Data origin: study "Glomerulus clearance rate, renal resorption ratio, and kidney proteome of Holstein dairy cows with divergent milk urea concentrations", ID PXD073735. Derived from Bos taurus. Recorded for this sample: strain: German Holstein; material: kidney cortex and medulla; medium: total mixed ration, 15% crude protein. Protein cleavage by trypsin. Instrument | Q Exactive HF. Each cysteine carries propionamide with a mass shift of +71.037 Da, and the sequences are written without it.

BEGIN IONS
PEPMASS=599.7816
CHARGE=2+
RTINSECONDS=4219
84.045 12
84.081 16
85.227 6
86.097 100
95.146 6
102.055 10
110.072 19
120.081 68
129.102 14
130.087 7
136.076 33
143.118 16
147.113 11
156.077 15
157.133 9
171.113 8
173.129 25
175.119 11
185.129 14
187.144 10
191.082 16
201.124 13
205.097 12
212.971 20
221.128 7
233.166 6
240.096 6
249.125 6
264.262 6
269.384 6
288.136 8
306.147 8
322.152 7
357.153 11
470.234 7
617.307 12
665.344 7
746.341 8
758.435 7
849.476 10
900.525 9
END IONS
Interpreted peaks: 156.077 (y1 +H); 357.153 (y3 +SN); 470.234 (y4 +L); 617.307 (y5 +F); 746.341 (y6 +E); 205.097 (b2 +FG); 306.147 (b3 +T); 288.136 (b3-18); 173.129 (internal LS-28); 201.124 (internal LS); 221.128 (internal TF-28); 249.125 (internal TF); 84.045 (E-18 immonium); 86.097 (L/I immonium); 102.055 (E immonium); 110.072 (H immonium); 120.081 (F immonium)
Ranked matches:
  FGTFEFLSNH | 0.99
PTMs: none
Chemical formula: C57H75N13O16
Mass error: +2.6 ppm
Explained intensity: 56%
Backbone bonds with an ion: 7 of 9
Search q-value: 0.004
Protein's organism: Bos taurus
Neutral mass: 1197.549 Da
Cleavage: one end was not made by the enzyme
Order not shown by the fragments: F1-G2, S8-N9